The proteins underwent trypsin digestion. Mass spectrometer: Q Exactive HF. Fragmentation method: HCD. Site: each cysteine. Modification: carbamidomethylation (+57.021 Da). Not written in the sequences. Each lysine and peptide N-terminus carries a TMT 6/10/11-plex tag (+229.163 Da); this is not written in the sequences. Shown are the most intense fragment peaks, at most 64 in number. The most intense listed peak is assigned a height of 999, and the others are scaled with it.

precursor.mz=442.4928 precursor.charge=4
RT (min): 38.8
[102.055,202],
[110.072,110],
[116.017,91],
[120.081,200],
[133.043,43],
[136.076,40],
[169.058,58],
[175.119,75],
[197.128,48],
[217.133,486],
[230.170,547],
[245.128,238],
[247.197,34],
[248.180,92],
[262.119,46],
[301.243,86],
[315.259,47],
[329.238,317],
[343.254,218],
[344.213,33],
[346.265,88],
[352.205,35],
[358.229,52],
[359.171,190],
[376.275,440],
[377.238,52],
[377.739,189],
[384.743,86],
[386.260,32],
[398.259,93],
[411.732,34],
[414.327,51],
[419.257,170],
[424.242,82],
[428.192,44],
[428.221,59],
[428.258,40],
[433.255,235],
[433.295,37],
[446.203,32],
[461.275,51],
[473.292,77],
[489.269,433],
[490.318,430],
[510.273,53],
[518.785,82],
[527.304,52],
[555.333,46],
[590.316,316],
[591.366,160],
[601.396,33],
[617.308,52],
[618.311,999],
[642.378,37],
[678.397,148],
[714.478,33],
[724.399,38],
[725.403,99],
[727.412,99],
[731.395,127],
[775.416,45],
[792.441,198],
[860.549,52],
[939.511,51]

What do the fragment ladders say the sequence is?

Precursor m/z = 442.4928, charge = 4+, neutral mass = 1765.942 Da.

y ladder from the C-terminus, baseline water + proton = 19.018:
y1 376.275: +357.257 = K(+229.16)
y2 490.318: +114.043 = N
y3 591.366: +101.048 = T
y4 678.397: +87.031 = S
y5 792.441: +114.044 = N
y6 939.511: +147.070 = F
Gap between the last y ion and the whole peptide (MH+): 827.44 = a gap that this step does not resolve

Stepping through the b ions from the N-terminus, beginning from a proton (1.007):
b1 329.238: +328.231 = V with the terminal +229.16
b2 489.269: +160.031 = C(+57.02)
b3 618.311: +129.042 = E
b4 731.395: +113.084 = L/I

Given the precursor mass, the b ion at 731.395 and the y ion at 939.511 break bonds that are 97.05 apart: P

Record: peptide VCEIPFNSTNK, matched; mass 1765.944 Da, calculated. These steps cannot tell L from I.

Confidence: very high
Peak annotations:
102.06	E immonium
120.08	F immonium
133.04	C(cam) immonium
217.13	int PF-CO
230.17	cleaved tag
245.13	int PF
262.12	int FN
301.24	a(1)
329.24	b(1)
359.17	int PFN
376.28	y(1)
446.20	int PFNS
461.28	a(2)
473.29	y(2)-NH3
489.27	b(2)
490.32	y(2)
510.27	y(7)-NH3++
518.79	y(7)++
590.32	a(3)
591.37	y(3)
618.31	b(3)
678.40	y(4)
731.40	b(4)
775.42	y(5)-NH3
792.44	y(5)
939.51	y(6)